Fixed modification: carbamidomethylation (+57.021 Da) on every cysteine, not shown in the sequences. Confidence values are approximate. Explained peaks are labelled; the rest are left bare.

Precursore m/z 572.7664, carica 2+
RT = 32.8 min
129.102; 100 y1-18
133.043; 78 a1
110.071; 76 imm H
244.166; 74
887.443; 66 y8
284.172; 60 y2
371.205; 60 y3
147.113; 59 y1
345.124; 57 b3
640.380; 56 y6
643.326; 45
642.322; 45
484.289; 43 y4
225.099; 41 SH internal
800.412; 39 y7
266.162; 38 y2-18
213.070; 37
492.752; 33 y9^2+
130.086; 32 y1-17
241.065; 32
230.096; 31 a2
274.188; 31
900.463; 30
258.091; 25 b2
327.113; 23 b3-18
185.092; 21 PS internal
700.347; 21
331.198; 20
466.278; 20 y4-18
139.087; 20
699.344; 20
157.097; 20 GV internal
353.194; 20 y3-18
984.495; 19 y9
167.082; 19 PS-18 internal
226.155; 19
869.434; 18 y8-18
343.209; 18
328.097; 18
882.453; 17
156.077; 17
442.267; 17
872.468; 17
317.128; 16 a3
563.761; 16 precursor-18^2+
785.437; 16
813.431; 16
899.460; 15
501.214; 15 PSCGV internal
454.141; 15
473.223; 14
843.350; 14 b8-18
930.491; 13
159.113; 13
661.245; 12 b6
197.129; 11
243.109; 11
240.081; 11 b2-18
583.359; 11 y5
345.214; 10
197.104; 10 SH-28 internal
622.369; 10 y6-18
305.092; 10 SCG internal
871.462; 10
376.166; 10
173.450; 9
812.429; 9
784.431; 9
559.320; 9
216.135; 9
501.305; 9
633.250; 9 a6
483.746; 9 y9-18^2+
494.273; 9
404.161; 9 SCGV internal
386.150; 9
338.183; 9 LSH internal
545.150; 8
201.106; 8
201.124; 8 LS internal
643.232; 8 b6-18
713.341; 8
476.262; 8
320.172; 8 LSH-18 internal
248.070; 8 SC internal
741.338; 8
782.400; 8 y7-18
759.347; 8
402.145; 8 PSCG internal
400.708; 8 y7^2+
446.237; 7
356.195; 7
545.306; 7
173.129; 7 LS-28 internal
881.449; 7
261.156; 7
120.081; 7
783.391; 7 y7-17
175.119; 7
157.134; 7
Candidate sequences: {"CPSCGVLSHK": 0.99}
Mods: only the fixed ones; Molecular formula: C46H77N15O15S2; Precursor mass error: +1.5 ppm; Share of listed intensity explained: 61%; Species: Fusobacterium nucleatum; Residues the ladder does not order: none

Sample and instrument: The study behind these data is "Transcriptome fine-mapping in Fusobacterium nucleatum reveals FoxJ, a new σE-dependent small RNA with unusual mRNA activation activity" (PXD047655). Species of origin: Fusobacterium nucleatum subsp. nucleatum ATCC 23726. Sample details: strain: ATCC 23726; material: cells; genome: NZ_CP028109.1. The protein sample was treated with trypsin for digestion. Tandem mass spectra were obtained on Orbitrap Fusion by means of HCD fragmentation.